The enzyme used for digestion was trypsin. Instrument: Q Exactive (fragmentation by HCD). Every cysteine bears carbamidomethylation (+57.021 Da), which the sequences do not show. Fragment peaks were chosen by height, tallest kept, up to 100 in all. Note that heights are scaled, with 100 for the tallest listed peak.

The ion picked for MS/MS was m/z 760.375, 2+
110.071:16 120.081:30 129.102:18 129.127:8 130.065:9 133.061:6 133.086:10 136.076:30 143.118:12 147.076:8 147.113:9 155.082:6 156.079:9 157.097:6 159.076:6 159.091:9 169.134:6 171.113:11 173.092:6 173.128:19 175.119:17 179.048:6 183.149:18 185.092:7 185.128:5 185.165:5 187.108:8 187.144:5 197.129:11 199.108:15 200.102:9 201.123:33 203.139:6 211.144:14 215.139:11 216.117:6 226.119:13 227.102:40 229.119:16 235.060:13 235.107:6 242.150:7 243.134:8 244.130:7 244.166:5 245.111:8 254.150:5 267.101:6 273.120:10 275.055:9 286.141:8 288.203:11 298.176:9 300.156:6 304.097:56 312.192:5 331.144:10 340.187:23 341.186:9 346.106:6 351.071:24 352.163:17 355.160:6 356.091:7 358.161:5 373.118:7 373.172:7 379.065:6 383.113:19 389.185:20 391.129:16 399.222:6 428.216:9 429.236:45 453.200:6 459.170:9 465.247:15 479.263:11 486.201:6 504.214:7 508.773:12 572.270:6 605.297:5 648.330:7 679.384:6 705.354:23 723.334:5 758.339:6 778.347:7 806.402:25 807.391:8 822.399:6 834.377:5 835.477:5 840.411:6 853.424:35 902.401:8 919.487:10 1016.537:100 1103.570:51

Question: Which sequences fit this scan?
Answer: MGDISPLTGSSGEIR - 99%

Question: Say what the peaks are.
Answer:
- 175.119: y1
- 286.141: int(GDI)
- 288.203: y2
- 298.176: int(ISP)
- 300.156: int(GEI)
- 304.097: b3
- 312.192: int(PLT)
- 373.172: int(GDIS)
- 399.222: int(SPLT)
- 486.201: b5-18
- 504.214: b5
- 508.773: y10^2
- 648.330: y6
- 705.354: y7
- 806.402: y8
- 919.487: y9
- 1016.537: y10
- 1103.570: y11

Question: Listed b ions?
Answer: b3 and b5.

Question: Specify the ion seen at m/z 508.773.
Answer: The peak at m/z 508.773 comes from y10^2, that is, the last 10 residues (PLTGSSGEIR), charge 2+.

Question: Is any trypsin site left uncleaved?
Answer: The peptide contains none.